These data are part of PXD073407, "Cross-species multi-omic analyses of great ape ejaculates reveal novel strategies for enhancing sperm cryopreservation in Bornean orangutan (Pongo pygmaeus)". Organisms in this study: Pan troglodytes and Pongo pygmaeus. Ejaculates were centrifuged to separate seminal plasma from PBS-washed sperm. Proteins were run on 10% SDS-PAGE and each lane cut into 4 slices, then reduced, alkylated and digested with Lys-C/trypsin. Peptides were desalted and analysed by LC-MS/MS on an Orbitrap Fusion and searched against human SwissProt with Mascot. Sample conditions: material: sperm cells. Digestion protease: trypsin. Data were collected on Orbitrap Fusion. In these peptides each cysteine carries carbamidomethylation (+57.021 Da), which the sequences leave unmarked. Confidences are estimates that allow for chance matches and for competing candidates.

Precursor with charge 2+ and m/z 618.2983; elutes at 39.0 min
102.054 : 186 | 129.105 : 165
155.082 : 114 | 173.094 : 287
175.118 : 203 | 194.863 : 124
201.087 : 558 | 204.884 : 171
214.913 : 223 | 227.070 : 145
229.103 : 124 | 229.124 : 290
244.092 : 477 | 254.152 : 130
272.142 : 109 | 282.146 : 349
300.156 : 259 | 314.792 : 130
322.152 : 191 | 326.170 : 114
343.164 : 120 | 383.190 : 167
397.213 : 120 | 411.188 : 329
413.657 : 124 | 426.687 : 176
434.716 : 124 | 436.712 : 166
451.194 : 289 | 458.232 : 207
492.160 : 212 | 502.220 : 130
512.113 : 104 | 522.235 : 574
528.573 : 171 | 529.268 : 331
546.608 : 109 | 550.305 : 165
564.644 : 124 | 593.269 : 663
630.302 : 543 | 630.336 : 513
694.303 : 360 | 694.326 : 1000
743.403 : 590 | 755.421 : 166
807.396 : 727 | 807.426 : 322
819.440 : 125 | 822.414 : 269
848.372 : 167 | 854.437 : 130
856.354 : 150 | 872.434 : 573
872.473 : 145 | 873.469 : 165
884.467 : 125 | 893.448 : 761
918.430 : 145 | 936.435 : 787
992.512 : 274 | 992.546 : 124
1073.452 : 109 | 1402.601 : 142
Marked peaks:
mz,ion
175.118,y1
322.152,y2
451.194,y3
522.235,y4
593.269,y5
694.326,y6
807.396,y7
936.435,y8
201.087,b2
300.156,b3
458.232,y4-CH4SO
529.268,y5-CH4SO
743.403,y7-CH4SO
918.430,y8-H2O
282.146,b3-H2O
411.188,b4-H2O
102.054,a1
173.094,a2
Candidate peptides:
1) EAVELTAAEM[Oxidation]R, 99%
Modifications: oxidation on M10; Elemental formula: C50H86N14O20S; Precursor error: -3.5 ppm; Bonds covered: 9 of 10